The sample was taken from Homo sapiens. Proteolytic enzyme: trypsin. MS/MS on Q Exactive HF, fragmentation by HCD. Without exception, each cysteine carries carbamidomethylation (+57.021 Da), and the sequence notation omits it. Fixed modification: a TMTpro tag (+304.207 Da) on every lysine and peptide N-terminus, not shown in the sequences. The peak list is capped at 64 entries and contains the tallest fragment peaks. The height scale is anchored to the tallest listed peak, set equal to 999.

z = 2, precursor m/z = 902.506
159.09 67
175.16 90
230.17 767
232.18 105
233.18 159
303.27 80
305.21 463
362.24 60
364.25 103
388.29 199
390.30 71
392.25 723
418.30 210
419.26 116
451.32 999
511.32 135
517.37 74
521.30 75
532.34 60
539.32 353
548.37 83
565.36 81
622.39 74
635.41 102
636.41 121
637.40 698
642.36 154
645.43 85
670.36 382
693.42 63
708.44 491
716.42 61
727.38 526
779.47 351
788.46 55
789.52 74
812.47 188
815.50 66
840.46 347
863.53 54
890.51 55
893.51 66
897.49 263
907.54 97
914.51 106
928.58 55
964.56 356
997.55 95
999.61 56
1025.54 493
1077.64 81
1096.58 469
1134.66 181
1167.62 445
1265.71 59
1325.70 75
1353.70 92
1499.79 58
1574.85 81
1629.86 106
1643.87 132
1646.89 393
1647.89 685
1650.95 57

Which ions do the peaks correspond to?
ion	m/z
y1 +K	451.32
y2 +W	637.40
y3 +A	708.44
y4 +A	779.47
y5 +Q	907.54
y6 +G	964.56
y7 +L	1077.64
y8 +G	1134.66
y9 +M	1265.71
b1 +S	392.25
b2 +F	539.32
b3 +M	670.36
b4 +G	727.38
b5 +L	840.46
b6 +G	897.49
b7 +Q	1025.54
b8 +A	1096.58
b9 +A	1167.62
b10 +W	1353.70
y5-NH3	890.51
b2-H2O	521.30
a1	364.25
a2	511.32
a3	642.36
a5	812.47
a7	997.55
a10	1325.70
prec-H2O 2+	893.51
Imm-W	159.09
cleaved tag	305.21

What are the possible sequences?
  SFMGLGQAAWK [99%]

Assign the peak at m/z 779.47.
m/z 779.47 is labelled y4, which refers to the last 4 residues (AAWK), charge 1+.

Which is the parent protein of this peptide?
Fumarylacetoacetase (FAH, P16930), residues 69 to 79.